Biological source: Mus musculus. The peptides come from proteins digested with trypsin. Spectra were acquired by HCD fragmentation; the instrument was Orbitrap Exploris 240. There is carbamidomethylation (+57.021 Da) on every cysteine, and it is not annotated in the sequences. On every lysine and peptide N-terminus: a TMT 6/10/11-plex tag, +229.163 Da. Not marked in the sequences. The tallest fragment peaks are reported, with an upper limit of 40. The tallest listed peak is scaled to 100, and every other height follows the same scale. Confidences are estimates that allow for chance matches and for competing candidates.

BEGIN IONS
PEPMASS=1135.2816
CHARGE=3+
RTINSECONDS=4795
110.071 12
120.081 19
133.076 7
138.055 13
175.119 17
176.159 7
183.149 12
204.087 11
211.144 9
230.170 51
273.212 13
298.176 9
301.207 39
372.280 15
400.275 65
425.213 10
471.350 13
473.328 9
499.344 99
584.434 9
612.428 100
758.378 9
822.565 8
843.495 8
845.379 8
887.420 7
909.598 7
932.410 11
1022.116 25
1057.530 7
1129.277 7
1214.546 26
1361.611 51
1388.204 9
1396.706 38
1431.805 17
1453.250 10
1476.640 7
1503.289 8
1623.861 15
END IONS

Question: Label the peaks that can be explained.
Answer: 120.08 [imm. F], 175.12 [y1], 183.15 [LP-CO internal], 211.14 [LP internal], 230.17 [cleaved tag], 273.21 [a1], 298.18 [PIS internal], 301.21 [b1], 372.28 [a2], 400.28 [b2], 425.21 [y3], 471.35 [a3], 499.34 [b3], 584.43 [a4], 612.43 [b4], 822.57 [b6], 845.38 [y7], 909.60 [b7], 932.41 [y8], 1022.12 [b15++], 1129.28 [prec-H2O+++], 1214.55 [y11], 1361.61 [y12], 1388.20 [y23-NH3++], 1396.71 [y23++], 1453.25 [y24++], 1476.64 [y13]

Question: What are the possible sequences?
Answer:
1) AVVLPISLATTFKQDFPGQSSGFEYSR (confidence 0.99)

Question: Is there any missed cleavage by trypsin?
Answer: The enzyme failed to cut after K13, giving a count of 1.

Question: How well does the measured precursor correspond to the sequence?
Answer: The theoretical value, m/z 1135.2816, yields a relative error of 0.0 ppm.